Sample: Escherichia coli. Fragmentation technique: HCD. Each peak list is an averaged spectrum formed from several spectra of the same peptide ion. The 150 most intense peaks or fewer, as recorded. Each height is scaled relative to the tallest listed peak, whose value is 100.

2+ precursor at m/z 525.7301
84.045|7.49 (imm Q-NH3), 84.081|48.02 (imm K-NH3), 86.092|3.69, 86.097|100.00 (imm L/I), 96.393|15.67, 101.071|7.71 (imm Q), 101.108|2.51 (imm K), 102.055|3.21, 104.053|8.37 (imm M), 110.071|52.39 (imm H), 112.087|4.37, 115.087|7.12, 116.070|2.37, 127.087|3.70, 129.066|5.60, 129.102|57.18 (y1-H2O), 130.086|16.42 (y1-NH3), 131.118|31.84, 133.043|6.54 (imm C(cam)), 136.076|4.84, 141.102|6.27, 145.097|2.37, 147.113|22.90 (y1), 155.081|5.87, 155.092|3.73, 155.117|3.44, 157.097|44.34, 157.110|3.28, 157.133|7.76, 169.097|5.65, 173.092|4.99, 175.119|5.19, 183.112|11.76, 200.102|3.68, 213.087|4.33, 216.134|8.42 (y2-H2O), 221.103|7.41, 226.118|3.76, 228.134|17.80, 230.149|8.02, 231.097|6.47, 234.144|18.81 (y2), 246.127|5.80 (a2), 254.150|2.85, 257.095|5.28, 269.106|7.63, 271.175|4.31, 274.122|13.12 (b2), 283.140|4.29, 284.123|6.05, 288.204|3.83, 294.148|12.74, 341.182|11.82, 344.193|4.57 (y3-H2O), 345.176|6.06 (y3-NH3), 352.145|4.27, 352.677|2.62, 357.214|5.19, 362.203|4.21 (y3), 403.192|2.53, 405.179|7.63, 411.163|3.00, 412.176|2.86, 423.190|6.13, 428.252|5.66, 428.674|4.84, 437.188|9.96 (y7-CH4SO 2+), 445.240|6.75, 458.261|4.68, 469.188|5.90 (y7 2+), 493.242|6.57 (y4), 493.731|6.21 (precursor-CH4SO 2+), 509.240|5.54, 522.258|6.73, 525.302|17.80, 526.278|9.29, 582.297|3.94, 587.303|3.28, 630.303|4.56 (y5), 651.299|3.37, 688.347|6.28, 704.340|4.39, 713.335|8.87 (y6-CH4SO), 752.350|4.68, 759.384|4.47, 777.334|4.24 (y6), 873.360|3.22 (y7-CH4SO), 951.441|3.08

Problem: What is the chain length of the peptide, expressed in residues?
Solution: Residues: 8.

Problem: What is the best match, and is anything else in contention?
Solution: LC[Carbamidomethyl]M[Oxidation]HMQSK
ID confidence: high

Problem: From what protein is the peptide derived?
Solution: Transcriptional repressor MprA (mprA, P0ACR9), residues 32 to 39.

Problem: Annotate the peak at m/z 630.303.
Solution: The ion y5 gives the peak at m/z 630.303; it corresponds to the last 5 residues (HMQSK), charge 1+.